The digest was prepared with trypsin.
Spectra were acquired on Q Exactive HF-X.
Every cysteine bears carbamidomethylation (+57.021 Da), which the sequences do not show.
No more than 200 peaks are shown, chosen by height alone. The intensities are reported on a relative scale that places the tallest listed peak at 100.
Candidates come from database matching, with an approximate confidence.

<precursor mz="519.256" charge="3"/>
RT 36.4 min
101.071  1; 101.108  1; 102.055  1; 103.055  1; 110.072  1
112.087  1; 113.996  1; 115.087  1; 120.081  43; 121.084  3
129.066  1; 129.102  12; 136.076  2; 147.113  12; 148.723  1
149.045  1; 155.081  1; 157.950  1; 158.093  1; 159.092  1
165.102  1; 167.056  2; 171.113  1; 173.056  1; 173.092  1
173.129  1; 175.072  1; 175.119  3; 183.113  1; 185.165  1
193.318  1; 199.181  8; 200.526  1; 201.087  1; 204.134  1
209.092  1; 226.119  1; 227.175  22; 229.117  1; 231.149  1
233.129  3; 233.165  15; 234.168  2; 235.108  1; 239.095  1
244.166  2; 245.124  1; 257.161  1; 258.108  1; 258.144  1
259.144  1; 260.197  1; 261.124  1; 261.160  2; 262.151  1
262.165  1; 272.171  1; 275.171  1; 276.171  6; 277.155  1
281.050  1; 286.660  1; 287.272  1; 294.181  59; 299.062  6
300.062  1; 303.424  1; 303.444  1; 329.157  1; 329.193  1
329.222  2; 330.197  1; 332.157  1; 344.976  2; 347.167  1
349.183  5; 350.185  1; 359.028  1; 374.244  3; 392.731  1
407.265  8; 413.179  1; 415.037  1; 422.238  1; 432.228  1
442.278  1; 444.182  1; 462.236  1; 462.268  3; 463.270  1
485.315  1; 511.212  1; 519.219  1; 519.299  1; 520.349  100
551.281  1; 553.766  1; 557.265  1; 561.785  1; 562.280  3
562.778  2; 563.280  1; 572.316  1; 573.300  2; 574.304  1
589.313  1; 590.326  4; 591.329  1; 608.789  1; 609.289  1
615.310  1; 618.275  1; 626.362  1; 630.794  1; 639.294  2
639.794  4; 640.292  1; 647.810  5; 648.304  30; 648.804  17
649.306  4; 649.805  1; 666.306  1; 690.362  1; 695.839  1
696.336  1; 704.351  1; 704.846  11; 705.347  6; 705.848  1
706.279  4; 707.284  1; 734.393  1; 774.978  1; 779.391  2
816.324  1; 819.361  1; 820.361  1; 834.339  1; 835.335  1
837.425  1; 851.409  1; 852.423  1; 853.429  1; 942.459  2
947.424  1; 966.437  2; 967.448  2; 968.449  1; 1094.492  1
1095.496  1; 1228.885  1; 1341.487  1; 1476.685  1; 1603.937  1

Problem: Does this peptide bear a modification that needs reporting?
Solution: Yes. Modification entry: deamidation on N8.

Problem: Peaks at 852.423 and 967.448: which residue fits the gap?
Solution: Between the peaks lies a gap of 115.025, matching aspartate (D), for which the residue mass is 115.027.

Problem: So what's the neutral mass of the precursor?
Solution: It comes to 1554.746 Da, via (m/z − 1.00728) × 3.

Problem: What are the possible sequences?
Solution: FLGDRDFN[Deamidated]QLSSR
P(correct): 0.98

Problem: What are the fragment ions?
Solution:
Imm-Q: 101.071
Imm-R-NH3: 112.087
Imm-F: 120.081
Imm-F isotope: 121.084
y1-NH3: 158.093
internal LG: 171.113
internal GD: 173.056
internal SS: 175.072
y1: 175.119
a2: 233.165
a2 isotope: 234.168
y2-NH3: 245.124
b2: 261.160
y2: 262.151
b2 isotope: 262.165
y5-H2O 2+: 286.660
internal GDR: 329.157
y3-NH3: 332.157
y3: 349.183
y3 isotope: 350.185
internal GDRD: 444.182
y4: 462.268
y4 isotope: 463.270
y9-NH3 2+: 553.766
y9 2+: 562.280
y9 2+ isotope: 562.778
y9 2+ 2nd isotope: 563.280
y5-H2O: 572.316
y5-NH3: 573.300
y5-NH3 isotope: 574.304
b5: 589.313
y5: 590.326
y5 isotope: 591.329
b11-NH3 2+: 639.294
y11-NH3 2+: 639.794
y11-NH3 2+ isotope: 640.292
b11 2+: 647.810
y11 2+: 648.304
y11 2+ isotope: 648.804
y11 2+ 2nd isotope: 649.306
y11 2+ 3rd isotope: 649.805
y12-H2O 2+: 695.839
y12-NH3 2+: 696.336
y12 2+: 704.846
y12 2+ isotope: 705.347
y12 2+ 2nd isotope: 705.848
b7: 851.409
y7: 852.423
y7 isotope: 853.429
b8: 966.437
y8: 967.448
y8 isotope: 968.449
b9: 1094.492
b9 isotope: 1095.496